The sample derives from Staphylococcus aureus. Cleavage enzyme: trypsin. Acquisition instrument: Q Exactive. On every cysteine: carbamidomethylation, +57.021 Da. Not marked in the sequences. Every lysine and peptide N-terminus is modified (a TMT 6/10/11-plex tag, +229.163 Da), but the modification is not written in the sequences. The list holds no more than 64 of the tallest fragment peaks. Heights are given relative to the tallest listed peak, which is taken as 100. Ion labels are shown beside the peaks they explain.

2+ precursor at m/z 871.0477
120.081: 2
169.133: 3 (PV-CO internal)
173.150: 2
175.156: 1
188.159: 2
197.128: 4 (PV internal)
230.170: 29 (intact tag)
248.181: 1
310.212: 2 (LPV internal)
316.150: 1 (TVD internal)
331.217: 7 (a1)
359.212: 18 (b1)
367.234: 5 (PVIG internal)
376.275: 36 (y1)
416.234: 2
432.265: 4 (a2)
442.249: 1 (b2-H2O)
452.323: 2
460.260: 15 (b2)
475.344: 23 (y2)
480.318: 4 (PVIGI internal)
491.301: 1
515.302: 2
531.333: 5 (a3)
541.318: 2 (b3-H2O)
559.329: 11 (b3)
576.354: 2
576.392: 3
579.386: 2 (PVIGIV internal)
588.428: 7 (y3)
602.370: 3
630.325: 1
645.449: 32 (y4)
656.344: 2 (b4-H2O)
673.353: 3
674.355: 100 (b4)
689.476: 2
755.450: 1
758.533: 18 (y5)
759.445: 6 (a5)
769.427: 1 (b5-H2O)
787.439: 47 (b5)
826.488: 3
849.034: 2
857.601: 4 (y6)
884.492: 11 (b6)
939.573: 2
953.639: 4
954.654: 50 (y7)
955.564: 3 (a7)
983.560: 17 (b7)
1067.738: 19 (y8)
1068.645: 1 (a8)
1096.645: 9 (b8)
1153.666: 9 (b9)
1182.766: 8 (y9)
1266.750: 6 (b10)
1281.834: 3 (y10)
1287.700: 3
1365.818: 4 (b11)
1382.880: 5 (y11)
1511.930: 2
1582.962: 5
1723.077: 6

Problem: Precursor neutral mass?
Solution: Multiplying (m/z − 1.00728) by 2 gives a neutral mass of 1740.081 Da.

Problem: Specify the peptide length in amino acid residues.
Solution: The peptide is 12 residues long.

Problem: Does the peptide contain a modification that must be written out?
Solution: No, none to report.

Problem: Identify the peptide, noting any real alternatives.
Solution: ETVDLPVIGIVK (0.99)

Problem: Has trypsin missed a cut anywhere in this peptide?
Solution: The peptide contains none.